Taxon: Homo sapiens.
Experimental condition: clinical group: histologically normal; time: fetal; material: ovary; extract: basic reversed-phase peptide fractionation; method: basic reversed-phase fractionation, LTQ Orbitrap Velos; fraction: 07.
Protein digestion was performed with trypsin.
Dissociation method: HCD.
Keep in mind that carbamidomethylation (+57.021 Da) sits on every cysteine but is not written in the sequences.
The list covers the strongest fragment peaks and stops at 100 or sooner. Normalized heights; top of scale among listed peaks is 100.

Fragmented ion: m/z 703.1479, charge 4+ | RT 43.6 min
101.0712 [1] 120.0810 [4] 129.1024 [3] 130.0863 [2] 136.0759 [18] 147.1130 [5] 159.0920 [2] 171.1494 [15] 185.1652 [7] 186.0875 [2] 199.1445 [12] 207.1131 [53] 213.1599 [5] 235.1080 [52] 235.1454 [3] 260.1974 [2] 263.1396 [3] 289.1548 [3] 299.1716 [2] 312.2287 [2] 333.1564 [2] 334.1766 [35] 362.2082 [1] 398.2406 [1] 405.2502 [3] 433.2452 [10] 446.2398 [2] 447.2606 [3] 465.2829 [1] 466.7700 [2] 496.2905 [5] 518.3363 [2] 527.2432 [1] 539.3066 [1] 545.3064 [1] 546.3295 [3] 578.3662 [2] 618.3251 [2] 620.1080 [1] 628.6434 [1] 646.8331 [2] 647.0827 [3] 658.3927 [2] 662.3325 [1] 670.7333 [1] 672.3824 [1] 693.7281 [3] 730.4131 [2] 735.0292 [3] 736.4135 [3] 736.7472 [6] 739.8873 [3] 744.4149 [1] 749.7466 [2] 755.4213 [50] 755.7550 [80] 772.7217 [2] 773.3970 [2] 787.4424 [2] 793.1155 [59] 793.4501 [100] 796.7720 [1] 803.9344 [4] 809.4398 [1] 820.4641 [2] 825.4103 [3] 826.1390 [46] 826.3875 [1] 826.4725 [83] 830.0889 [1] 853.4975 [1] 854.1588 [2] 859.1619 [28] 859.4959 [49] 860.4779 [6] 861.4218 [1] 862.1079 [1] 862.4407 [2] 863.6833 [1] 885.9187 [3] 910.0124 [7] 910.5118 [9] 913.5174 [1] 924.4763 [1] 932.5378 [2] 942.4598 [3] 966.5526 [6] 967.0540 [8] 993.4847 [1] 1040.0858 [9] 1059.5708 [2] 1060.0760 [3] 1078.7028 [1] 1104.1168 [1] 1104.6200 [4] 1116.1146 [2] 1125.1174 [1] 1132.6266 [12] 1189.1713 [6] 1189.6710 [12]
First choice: AYVVLGQFLVLKKDEDLFREWLK
Certainty: 99%
Mods: none
Chemical formula: C135H209N31O34
Precursor mass error: +1.7 ppm
Matched intensity: 92%
Protein's organism: Homo sapiens
Precursor neutral mass: 2808.562 Da
Assigned peaks: 147.1130 (y1 +K), 260.1974 (y2 +L), 496.2905 (y7^2), 618.3251 (y9^2 +ED), 739.8873 (y11^2 +KD), 803.9344 (y12^2 +K), 860.4779 (y13^2 +L), 1104.1168 (y17^2), 736.4135 (y17^3), 1132.6266 (y18^2 +G), 755.4213 (y18^3), 1189.1713 (y19^2 +L), 793.1155 (y19^3), 826.1390 (y20^3 +V), 859.1619 (y21^3 +V), 913.5174 (y22^3 +Y), 235.1080 (b2 +AY), 334.1766 (b3 +V), 433.2452 (b4 +V), 546.3295 (b5 +L), 910.0124 (b16^2), 966.5526 (b17^2 +L), 1040.0858 (b18^2 +F), 693.7281 (b18^3), 129.1024 (y1-H2O), 130.0863 (y1-NH3), 207.1131 (a2), 405.2502 (a4), 518.3363 (a5), 171.1494 (internal VV-CO), 185.1652 (internal VL-CO), 186.0875 (internal GQ), 199.1445 (internal VV), 213.1599 (internal VL), 235.1454 (internal YV-CO), 263.1396 (internal YV), 299.1716 (internal LGQ), 312.2287 (internal VVL), 333.1564 (internal GQF), 362.2082 (internal YVV), 398.2406 (internal VLGQ), 446.2398 (internal LGQF), 101.0712 (imm Q), 120.0810 (imm F), 136.0759 (imm Y), 159.0920 (imm W), 736.7472 (y17^3+i), 755.7550 (y18^3+i), 793.4501 (y19^3+i), 826.4725 (y20^3+i), 859.4959 (y21^3+i), 910.5118 (b16^2+i), 967.0540 (b17^2+i), 1104.6200 (y17^2+i), 1189.6710 (y19^2+i)